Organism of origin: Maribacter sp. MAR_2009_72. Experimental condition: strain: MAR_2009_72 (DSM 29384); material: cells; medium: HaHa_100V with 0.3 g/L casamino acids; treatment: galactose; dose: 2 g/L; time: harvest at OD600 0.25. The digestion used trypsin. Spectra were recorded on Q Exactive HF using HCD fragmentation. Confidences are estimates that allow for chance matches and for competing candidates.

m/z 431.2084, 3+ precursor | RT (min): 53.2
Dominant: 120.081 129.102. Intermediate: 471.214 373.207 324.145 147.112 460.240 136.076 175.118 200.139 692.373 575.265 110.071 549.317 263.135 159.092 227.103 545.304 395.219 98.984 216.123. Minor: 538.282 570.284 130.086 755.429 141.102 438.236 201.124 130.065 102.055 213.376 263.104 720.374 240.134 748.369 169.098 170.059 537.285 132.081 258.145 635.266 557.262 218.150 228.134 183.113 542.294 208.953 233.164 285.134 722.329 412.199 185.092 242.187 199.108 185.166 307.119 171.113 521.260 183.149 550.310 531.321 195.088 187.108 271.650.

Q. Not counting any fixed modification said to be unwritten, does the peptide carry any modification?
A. No modification to report.

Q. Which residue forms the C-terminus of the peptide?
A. K, that is, lysine.

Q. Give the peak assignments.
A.
102.055 immonium E
110.071 immonium H
120.081 immonium F
129.102 y1-H2O
130.065 y2-NH3++
130.086 y1-NH3
147.112 y1
159.092 immonium W
185.092 int(SP)
187.108 y3++
227.103 b3-H2O++
258.145 y2-H2O
263.104 int(FD)
285.134 int(HF)
324.145 b2
373.207 y3
460.240 y4
471.214 b3
557.262 y5-H2O
570.284 b4
575.265 y5
722.329 y6

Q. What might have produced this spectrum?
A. WHFVFDSPEK - near certain, 99%

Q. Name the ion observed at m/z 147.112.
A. Assignment for m/z 147.112: y1, i.e. the last residue (K), charge 1+.

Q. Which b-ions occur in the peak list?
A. b2, b3 and b4.